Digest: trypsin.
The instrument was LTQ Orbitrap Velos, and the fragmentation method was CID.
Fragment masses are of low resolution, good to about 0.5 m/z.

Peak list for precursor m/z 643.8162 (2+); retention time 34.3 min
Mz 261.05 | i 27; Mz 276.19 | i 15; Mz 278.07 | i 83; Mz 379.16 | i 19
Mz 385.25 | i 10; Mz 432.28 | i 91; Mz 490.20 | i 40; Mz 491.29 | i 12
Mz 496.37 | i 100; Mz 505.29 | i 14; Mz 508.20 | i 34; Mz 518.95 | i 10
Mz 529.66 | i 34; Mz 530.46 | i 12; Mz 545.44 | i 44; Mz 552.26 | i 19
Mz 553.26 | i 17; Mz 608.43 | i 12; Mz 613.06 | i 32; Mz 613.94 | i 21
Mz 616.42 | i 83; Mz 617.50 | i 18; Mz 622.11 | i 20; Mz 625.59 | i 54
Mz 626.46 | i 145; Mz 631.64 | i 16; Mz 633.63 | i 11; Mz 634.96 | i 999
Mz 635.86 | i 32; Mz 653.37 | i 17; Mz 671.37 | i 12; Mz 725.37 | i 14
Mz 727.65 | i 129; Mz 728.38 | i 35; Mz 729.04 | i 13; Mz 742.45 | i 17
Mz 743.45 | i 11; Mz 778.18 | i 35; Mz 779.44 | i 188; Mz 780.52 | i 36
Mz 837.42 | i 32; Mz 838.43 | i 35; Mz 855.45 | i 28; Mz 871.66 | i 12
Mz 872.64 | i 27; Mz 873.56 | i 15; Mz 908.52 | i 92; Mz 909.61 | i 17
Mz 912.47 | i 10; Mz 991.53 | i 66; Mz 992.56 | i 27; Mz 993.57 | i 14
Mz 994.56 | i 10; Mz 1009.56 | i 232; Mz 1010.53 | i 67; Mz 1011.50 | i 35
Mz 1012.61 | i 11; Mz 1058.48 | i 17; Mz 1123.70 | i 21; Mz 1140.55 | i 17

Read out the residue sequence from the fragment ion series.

A precursor at m/z 643.8162 with charge 2+ means a neutral mass of 1285.618 Da.

y series | from C-terminus | start H2O + H+ (19.018):
y2 276.19: +257.17 = tentatively A + W, or E + K/Q, or R + T, order unknown
y(n) 432.28: +156.09 = tentatively R, or G + V, order unknown
y(n) 545.44: +113.16 = L/I
y(n) 616.42: +70.98 = A
y(n) 779.44: +163.02 = Y
y(n) 908.52: +129.08 = E
y(n) 1009.56: +101.04 = T
Last y -> MH+ (whole peptide): 277.07 = tentatively N + Y, order unknown

Series: b; read from: N-terminus; start: a proton (1.007):
b2 278.07: +277.06 = tentatively N + Y, order unknown
b4 508.20: +230.13 = tentatively D + D, or E + T, or M + V, order unknown
b(n) 855.45: +347.25 = a gap, left open
b(n) 912.47: +57.02 = G
b(n) 1011.50: +99.03 = V
b(n) 1140.55: +129.05 = E
Step from the final b ion to the whole peptide (MH+ - H2O): 128.06 = K/Q

These singly charged ions give only part of the sequence: <gap 277.06>TEYALGVE(K/Q). Each L may be isoleucine.

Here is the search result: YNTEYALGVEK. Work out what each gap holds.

YN weighs 277.106, for the gap of 277.06.
Peptide mass: 1285.619 Da (calculated).

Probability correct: 99%
Marked peaks:
- 261.05: b(2)-17
- 276.19: y(2)
- 278.07: b(2)
- 432.28: y(4)
- 490.20: b(4)-18
- 496.37: y(9)-18^2+
- 508.20: b(4)
- 545.44: y(5)
- 616.42: y(6)
- 617.50: y(6) iso1
- 634.96: precursor-18^2+
- 779.44: y(7)
- 780.52: y(7) iso1
- 837.42: b(7)-18
- 838.43: b(7)-17
- 855.45: b(7)
- 908.52: y(8)
- 909.61: y(8) iso1
- 912.47: b(8)
- 991.53: y(9)-18
- 1009.56: y(9)
- 1010.53: y(9) iso1
- 1011.50: b(9)
- 1012.61: b(9) iso1
- 1140.55: b(10)